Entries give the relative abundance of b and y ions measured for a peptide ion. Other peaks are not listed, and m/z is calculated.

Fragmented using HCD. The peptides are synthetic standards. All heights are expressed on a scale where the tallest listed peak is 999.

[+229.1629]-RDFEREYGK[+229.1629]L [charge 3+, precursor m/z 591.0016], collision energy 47
mz 132.102 intensity 60 label y1
mz 193.639 intensity 90 label b1^2+
mz 251.153 intensity 450 label b2^2+
mz 386.271 intensity 599 label b1
mz 389.208 intensity 200 label b4^2+
mz 467.259 intensity 210 label b5^2+
mz 489.360 intensity 260 label y2
mz 497.798 intensity 150 label y6^2+
mz 501.298 intensity 470 label b2
mz 546.381 intensity 999 label y3
mz 635.853 intensity 320 label y8^2+
mz 641.823 intensity 180 label b8^2+
mz 648.367 intensity 130 label b3
mz 693.367 intensity 130 label y9^2+
mz 709.445 intensity 569 label y4
mz 777.409 intensity 529 label b4
mz 820.451 intensity 260 label b9^2+
mz 838.487 intensity 350 label y5
mz 1282.638 intensity 200 label b8

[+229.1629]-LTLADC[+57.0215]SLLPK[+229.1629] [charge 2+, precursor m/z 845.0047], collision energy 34
mz 343.254 intensity 180 label b1
mz 376.276 intensity 80 label y1
mz 444.302 intensity 150 label b2
mz 473.328 intensity 999 label y2
mz 557.386 intensity 140 label b3
mz 586.413 intensity 130 label y3
mz 628.423 intensity 100 label b4
mz 699.497 intensity 30 label y4
mz 743.450 intensity 210 label b5
mz 786.529 intensity 30 label y5
mz 903.481 intensity 40 label b6
mz 946.559 intensity 90 label y6
mz 990.513 intensity 100 label b7
mz 1061.586 intensity 40 label y7
mz 1103.597 intensity 150 label b8
mz 1132.623 intensity 40 label y8
mz 1216.681 intensity 180 label b9
mz 1245.707 intensity 20 label y9
mz 1346.755 intensity 30 label y10

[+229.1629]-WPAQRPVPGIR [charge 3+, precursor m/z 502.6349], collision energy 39
mz 175.119 intensity 669 label y1
mz 221.642 intensity 50 label y4^2+
mz 271.176 intensity 40 label y5^2+
mz 345.224 intensity 50 label y3
mz 397.753 intensity 40 label y7^2+
mz 416.250 intensity 599 label b1
mz 434.753 intensity 330 label b5^2+
mz 442.277 intensity 629 label y4
mz 461.783 intensity 30 label y8^2+
mz 483.280 intensity 110 label b6^2+
mz 497.301 intensity 60 label y9^2+
mz 513.302 intensity 40 label b2
mz 532.814 intensity 260 label b7^2+
mz 541.346 intensity 80 label y5
mz 545.828 intensity 699 label y10^2+
mz 584.339 intensity 360 label b3
mz 609.851 intensity 669 label b9^2+
mz 638.398 intensity 999 label y6
mz 666.393 intensity 160 label b10^2+
mz 712.398 intensity 130 label b4
mz 1090.648 intensity 20 label y10
mz 1218.694 intensity 20 label b9

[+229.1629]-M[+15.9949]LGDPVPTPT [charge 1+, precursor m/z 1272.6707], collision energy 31
mz 217.118 intensity 240 label y2
mz 318.166 intensity 10 label y3
mz 377.206 intensity 130 label b1
mz 415.219 intensity 180 label y4
mz 490.290 intensity 90 label b2
mz 514.287 intensity 10 label y5
mz 547.311 intensity 70 label b3
mz 611.340 intensity 70 label y6
mz 662.338 intensity 999 label b4
mz 726.367 intensity 10 label y7
mz 759.391 intensity 150 label b5
mz 858.459 intensity 629 label b6
mz 955.512 intensity 10 label b7
mz 1056.560 intensity 100 label b8

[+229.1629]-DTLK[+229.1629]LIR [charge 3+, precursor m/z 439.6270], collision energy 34
mz 175.119 intensity 849 label y1
mz 288.203 intensity 20 label y2
mz 345.197 intensity 180 label b1
mz 379.776 intensity 30 label y4^2+
mz 401.287 intensity 20 label y3
mz 436.318 intensity 60 label y5^2+
mz 446.245 intensity 80 label b2
mz 458.797 intensity 999 label b4^2+
mz 486.842 intensity 500 label y6^2+
mz 515.339 intensity 989 label b5^2+
mz 559.329 intensity 20 label b3
mz 571.881 intensity 579 label b6^2+

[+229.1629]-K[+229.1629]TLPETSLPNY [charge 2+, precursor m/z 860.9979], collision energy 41
mz 182.081 intensity 110 label y1
mz 296.124 intensity 440 label y2
mz 393.177 intensity 490 label y3
mz 506.261 intensity 20 label y4
mz 514.331 intensity 999 label b5^2+
mz 564.855 intensity 649 label b6^2+
mz 587.428 intensity 949 label b1
mz 608.371 intensity 430 label b7^2+
mz 664.913 intensity 20 label b8^2+
mz 688.476 intensity 819 label b2
mz 801.560 intensity 779 label b3
mz 898.613 intensity 30 label b4
mz 1027.655 intensity 230 label b5
mz 1128.703 intensity 160 label b6
mz 1215.735 intensity 160 label b7
mz 1328.819 intensity 20 label b8

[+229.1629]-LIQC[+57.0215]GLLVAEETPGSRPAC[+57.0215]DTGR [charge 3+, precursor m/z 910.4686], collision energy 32
mz 175.119 intensity 133 label y1
mz 333.188 intensity 999 label y3
mz 343.254 intensity 400 label b1
mz 456.338 intensity 266 label b2
mz 584.397 intensity 133 label b3
mz 587.275 intensity 67 label y11^2+
mz 637.799 intensity 266 label y12^2+
mz 702.320 intensity 133 label y13^2+
mz 776.336 intensity 133 label y7
mz 801.449 intensity 133 label b5
mz 914.533 intensity 200 label b6
mz 1027.617 intensity 133 label b7
mz 1126.686 intensity 67 label b8
mz 1199.109 intensity 67 label b20^2+

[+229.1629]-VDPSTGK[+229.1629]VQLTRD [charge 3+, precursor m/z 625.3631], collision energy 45
mz 134.045 intensity 10 label y1
mz 290.146 intensity 40 label y2
mz 329.239 intensity 250 label b1
mz 391.194 intensity 40 label y3
mz 444.266 intensity 999 label b2
mz 504.278 intensity 50 label y4
mz 541.318 intensity 30 label b3
mz 544.835 intensity 10 label y7^2+
mz 572.342 intensity 140 label b7^2+
mz 573.346 intensity 50 label y8^2+
mz 621.877 intensity 50 label b8^2+
mz 623.869 intensity 20 label y9^2+
mz 628.350 intensity 40 label b4
mz 632.336 intensity 50 label y5
mz 667.385 intensity 30 label y10^2+
mz 685.906 intensity 60 label b9^2+
mz 715.912 intensity 220 label y11^2+
mz 731.405 intensity 40 label y6
mz 773.425 intensity 20 label y12^2+
mz 786.419 intensity 20 label b6
mz 1145.684 intensity 20 label y8